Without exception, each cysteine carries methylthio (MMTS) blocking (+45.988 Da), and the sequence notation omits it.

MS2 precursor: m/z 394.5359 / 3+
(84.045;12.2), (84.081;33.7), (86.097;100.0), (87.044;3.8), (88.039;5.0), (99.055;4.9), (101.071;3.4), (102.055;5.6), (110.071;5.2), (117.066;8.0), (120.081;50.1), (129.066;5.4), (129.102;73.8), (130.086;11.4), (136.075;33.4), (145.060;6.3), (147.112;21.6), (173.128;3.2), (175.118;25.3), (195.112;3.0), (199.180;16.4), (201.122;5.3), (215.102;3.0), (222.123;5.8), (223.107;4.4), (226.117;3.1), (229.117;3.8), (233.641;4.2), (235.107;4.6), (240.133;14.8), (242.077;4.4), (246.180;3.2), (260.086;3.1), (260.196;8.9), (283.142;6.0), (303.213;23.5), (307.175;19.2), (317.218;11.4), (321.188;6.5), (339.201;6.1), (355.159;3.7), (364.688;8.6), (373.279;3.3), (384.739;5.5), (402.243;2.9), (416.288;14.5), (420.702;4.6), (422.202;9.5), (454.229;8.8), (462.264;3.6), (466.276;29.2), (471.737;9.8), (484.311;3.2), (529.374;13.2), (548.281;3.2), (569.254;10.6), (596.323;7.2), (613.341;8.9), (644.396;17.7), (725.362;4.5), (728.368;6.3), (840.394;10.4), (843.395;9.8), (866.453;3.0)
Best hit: [Gln->pyro-Glu]-QKVDDFYKR
Confidence: 0.99
Lower-ranked matches: none close
Formula: C54H80N14O16
Calculated mass: 1180.5877 Da
Explained intensity: 46%
Bond coverage: 7 of 8
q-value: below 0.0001
Protein's organism: Saccharomyces cerevisiae
Neutral mass: 1180.586 Da
Peaks accounted for: y(1) 175.118, y(2) 303.213, y(3) 466.276, y(3)(2+) 233.641, y(4) 613.341, y(4)(2+) 307.175, y(5) 728.368, y(5)(2+) 364.688, y(6) 843.395, y(6)(2+) 422.202, y(7)(2+) 471.737, b(2) 240.133, b(3) 339.201, b(4) 454.229, b(5) 569.254, y(4)-NH3 596.323, b(2)-H2O 222.123, b(2)-NH3 223.107, b(3)-H2O 321.188, a(1) 84.045, internal-VD 215.102, immonium K-NH3 84.081, immonium D 88.039, immonium Q 101.071, immonium F 120.081, immonium Y 136.075

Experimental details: Origin (species): Saccharomyces cerevisiae. Sample conditions: material: whole cell lysate, affinity pulldown eluate; medium: YPD; time: mid-exponential phase. For digestion, trypsin was used. The instrument in this experiment was Q Exactive.